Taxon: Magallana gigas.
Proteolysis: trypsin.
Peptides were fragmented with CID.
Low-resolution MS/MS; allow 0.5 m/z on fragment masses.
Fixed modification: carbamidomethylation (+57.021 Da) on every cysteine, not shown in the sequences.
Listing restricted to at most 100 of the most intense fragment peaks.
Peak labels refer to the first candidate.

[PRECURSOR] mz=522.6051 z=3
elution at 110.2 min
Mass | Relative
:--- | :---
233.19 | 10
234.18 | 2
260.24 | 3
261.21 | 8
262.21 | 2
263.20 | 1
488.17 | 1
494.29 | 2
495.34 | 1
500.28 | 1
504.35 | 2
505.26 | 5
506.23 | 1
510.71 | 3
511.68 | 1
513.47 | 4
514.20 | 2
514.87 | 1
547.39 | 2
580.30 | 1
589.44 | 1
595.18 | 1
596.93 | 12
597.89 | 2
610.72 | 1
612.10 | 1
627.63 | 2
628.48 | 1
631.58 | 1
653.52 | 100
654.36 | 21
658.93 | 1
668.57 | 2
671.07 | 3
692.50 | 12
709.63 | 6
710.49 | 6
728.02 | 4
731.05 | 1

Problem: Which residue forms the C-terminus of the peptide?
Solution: K, lysine.

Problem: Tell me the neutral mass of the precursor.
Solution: Neutral mass = 3 × (m/z − 1.00728) = 1564.793 Da.

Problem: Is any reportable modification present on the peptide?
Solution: No, none to report.

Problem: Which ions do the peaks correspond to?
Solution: y2 +LK 260.24 | y4 +DE 504.35 | y8^2+ 547.39 | y9^2+ +V 596.93 | y10^2+ +L 653.52 | b2 +FL 261.21 | a2 233.19

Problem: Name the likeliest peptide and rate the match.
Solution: {"FLLVCDKWDELK": "firm"}

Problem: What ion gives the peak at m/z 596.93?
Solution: The signal at m/z 596.93 is annotated y9^2+: the last 9 residues (VCDKWDELK), charge 2+.

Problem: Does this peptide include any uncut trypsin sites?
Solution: Total missed: 1 (after K7).